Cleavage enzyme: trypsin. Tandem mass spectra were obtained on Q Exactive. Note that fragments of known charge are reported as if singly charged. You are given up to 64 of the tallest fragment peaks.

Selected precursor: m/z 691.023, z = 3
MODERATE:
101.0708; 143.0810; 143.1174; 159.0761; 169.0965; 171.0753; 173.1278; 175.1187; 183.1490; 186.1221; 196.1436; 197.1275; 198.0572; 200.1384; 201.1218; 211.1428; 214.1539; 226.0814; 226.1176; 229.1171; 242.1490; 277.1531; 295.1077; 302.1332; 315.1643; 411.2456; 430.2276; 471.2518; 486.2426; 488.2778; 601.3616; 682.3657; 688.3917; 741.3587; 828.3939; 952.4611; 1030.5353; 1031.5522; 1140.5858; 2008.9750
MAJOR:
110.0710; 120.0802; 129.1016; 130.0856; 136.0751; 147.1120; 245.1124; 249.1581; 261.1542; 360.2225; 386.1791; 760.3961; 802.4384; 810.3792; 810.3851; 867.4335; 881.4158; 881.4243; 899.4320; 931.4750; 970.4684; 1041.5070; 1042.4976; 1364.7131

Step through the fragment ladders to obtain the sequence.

From precursor m/z 691.023 and charge 3+, the neutral mass comes to 2070.047 Da.

The y ladder begins at 19.018 (water plus a proton) and is read from the C-terminus:
y1 147.1120: +128.0942 = K
y2 261.1542: +114.0422 = N
y3 360.2225: +99.0683 = V
y4 488.2778: +128.0553 = Q
y5 601.3616: +113.0838 = L/I
y6 688.3917: +87.0301 = S
y7 802.4384: +114.0467 = N
y8 931.4750: +129.0366 = E
y9 1030.5353: +99.0603 = V
What is left from the last y ion to MH+: 1040.52 = a gap of unknown composition

b series, N-terminal end first, starting from the mass of a proton (1.007):
b 386.1791: +385.1718 = a gap of unknown composition
b 741.3587: +355.1796 = a gap of unknown composition
b 828.3939: +87.0352 = S
b 899.4320: +71.0381 = A
b 970.4684: +71.0364 = A
b 1041.5070: +71.0386 = A
b 1140.5858: +99.0788 = V

These singly charged ions give only part of the sequence: <gap 385.1718><gap 355.1796>SAAAVENSLQVNK. Each L may be isoleucine.

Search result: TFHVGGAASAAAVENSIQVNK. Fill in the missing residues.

385.1718 Da is TFH, whose residues add up to 385.175.
355.1796 Da is VGGAA, whose residues add up to 355.186.
Its calculated mass is 2070.049 Da, and the precursor gives 2070.047.

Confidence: near certain, 99%
Peak identities: immonium Q 101.0708, immonium H 110.0710, immonium F 120.0802, y1-H2O 129.1016, y1-NH3 130.0856, AA internal 143.0810, y1 147.1120, AS internal 159.0761, SI-CO internal 173.1278, SI internal 201.1218, IQ-CO internal 214.1539, VE internal 229.1171, IQ internal 242.1490, y2 261.1542, NSI internal 315.1643, y3 360.2225, b3 386.1791, y4-NH3 471.2518, y4 488.2778, y5 601.3616, y6 688.3917, b8 741.3587, y7 802.4384, b9-H2O 810.3851, b9 828.3939, b10-H2O 881.4243, b10 899.4320, y8 931.4750, b11-H2O 952.4611, b11 970.4684, y9 1030.5353, b12 1041.5070, b13 1140.5858